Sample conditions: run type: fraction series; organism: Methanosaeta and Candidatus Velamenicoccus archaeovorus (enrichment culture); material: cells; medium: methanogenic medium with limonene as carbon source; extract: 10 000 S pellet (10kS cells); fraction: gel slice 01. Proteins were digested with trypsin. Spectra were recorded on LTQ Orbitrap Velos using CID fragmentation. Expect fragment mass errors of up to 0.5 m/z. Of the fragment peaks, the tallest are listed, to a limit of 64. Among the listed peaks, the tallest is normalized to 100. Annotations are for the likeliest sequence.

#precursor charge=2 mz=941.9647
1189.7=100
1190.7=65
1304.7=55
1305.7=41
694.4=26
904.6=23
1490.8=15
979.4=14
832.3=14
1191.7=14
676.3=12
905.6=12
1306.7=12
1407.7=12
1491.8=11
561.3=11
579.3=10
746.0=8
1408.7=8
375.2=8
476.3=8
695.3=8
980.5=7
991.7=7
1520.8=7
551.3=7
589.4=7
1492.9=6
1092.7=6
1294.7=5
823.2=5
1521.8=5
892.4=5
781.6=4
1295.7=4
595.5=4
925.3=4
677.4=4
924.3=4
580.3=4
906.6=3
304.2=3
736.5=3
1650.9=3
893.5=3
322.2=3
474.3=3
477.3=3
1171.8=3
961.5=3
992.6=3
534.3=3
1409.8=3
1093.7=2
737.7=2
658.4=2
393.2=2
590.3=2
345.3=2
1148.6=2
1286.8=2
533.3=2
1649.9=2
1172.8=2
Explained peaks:
476.3  y4
589.4  y5 +I
736.5  y6 +F
904.6  y8 +PA
991.7  y9 +S
1092.7  y10 +T
1189.7  y11 +P
595.5  y11²⁺
1304.7  y12 +D
1490.8  y13 +W
746.0  y13²⁺
781.6  y14²⁺ +A
832.3  y15²⁺ +T
322.2  b3 +GYT
393.2  b4 +A
579.3  b5 +W
694.4  b6 +D
892.4  b8 +PT
979.4  b9 +S
1294.7  b12 +PAF
1407.7  b13 +I
1520.8  b14 +I
1649.9  b15 +E
345.3  y3-H2O
1171.8  y11-H2O
1286.8  y12-H2O
304.2  b3-H2O
375.2  b4-H2O
561.3  b5-H2O
676.3  b6-H2O
961.5  b9-H2O
551.3  a5
477.3  y4 13C
580.3  b5 13C
590.3  y5 13C
677.4  b6-H2O 13C
695.3  b6 13C
893.5  b8 13C
905.6  y8 13C
980.5  b9 13C
992.6  y9 13C
1093.7  y10 13C
1190.7  y11 13C
1295.7  b12 13C
1305.7  y12 13C
1408.7  b13 13C
1491.8  y13 13C
1521.8  b14 13C
Peptide: GYTAWDPTSPAFIIESK - 99%
Modified residues: none
Explained intensity: 89%
Backbone bonds with an ion: 13 of 16
Neutral mass: 1881.915 Da
Order taken from the database: G1-Y2, P10-A11, S16-K17